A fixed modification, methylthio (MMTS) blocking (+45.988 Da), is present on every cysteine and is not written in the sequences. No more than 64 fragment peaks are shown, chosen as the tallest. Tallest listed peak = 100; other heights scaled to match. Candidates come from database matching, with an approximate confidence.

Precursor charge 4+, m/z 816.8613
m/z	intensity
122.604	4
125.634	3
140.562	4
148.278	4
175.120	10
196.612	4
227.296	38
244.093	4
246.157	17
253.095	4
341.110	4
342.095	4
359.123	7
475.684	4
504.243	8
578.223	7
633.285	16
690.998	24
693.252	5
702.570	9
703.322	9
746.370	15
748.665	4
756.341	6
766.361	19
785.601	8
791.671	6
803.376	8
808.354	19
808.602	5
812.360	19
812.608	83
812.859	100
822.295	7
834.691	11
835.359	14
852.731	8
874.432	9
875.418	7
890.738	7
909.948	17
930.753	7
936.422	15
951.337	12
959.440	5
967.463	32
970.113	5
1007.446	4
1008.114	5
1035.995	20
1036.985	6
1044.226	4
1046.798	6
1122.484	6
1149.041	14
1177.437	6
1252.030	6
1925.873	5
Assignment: QDDVHDEEPEHDAFRLPTEEELEEEAR
Certainty: high, 99%
Molecular formula: C136H202N38O56 | Precursor error: +1.0 ppm | Bond coverage: 15 of 26 | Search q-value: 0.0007 | Residues the ladder does not order: Q1-D2, D6-E8, P9-E10, F14-E20
Explained peaks:
122.604	4	n/a
125.634	3	n/a
140.562	4	n/a
148.278	4	n/a
175.120	10	y1
196.612	4	n/a
227.296	38	n/a
244.093	4	b2
246.157	17	y2
253.095	4	int HD
341.110	4	b3-H2O
342.095	4	b3-NH3
359.123	7	b3
475.684	4	b8-H2O^2
504.243	8	y4
578.223	7	b5-NH3
633.285	16	y5
690.998	24	y17^3
693.252	5	b6-NH3
702.570	9	n/a
703.322	9	n/a
746.370	15	y6
748.665	4	n/a
756.341	6	n/a
766.361	19	y19^3
785.601	8	n/a
791.671	6	n/a
803.376	8	n/a
808.354	19	n/a
808.602	5	n/a
812.360	19	precursor-H2O^4
812.608	83	precursor-NH3^4
812.859	100	precursor-NH3^4+i
822.295	7	b7-NH3
834.691	11	n/a
835.359	14	n/a
852.731	8	n/a
874.432	9	y14^2
875.418	7	y7
890.738	7	y22^3
909.948	17	y15^2
930.753	7	n/a
936.422	15	y23^3
951.337	12	b8-NH3
959.440	5	n/a
967.463	32	y16^2
970.113	5	n/a
1007.446	4	n/a
1008.114	5	n/a
1035.995	20	y17^2
1036.985	6	n/a
1044.226	4	n/a
1046.798	6	n/a
1122.484	6	b19-NH3^2
1149.041	14	y19^2
1177.437	6	b10-NH3
1252.030	6	n/a
1925.873	5	n/a

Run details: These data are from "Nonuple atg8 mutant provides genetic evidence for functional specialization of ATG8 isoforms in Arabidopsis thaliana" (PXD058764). Organism of origin: Arabidopsis thaliana. Experimental condition: strain: Col-0; material: seedlings, 7-day-old; extract: streptavidin pull-down of biotinylated proteins, on-bead trypsin digest. Protease for the digest: trypsin. Instrument: Orbitrap Exploris 480; fragmentation: HCD.